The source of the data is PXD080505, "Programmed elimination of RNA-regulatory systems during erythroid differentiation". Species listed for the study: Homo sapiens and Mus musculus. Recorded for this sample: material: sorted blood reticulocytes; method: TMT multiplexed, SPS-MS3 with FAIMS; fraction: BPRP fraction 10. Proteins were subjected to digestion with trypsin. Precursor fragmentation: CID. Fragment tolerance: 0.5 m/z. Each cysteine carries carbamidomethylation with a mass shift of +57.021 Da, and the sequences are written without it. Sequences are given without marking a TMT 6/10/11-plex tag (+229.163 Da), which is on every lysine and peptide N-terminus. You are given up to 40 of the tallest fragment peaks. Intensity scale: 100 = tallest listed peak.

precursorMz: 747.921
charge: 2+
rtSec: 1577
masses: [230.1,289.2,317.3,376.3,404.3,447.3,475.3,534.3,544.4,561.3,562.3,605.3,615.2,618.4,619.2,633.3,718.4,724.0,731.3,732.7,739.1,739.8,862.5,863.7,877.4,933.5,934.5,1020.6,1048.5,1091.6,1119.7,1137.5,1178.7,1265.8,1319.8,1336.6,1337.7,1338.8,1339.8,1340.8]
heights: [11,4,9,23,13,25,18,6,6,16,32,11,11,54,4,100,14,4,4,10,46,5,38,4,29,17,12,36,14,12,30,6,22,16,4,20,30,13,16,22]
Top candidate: SSASAIMGNAK
Match confidence: 0.99
Molecular formula: C57[13C]8H113N15[15N]2O20S | Calculated monoisotopic mass: 1493.8278 Da | Explained intensity: 76% | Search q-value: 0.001 | Observed mass: 1493.827 Da | Stretches of unproven order: I6-M7
Annotation:
a1	289.2
b1	317.3
y1 or a2	376.3
b2	404.3
y2 or a3	447.3
b3	475.3
a4	534.3
y3	561.3
b4	562.3
b5-H2O	615.2
y4	618.4
y4 isotope	619.2
b5	633.3
a6	718.4
y5-H2O	731.3
prec-H2O++	739.1
y6	862.5
y6 isotope	863.7
b7	877.4
y7	933.5
y8	1020.6
b9	1048.5
y9	1091.6
b10	1119.7
y10	1178.7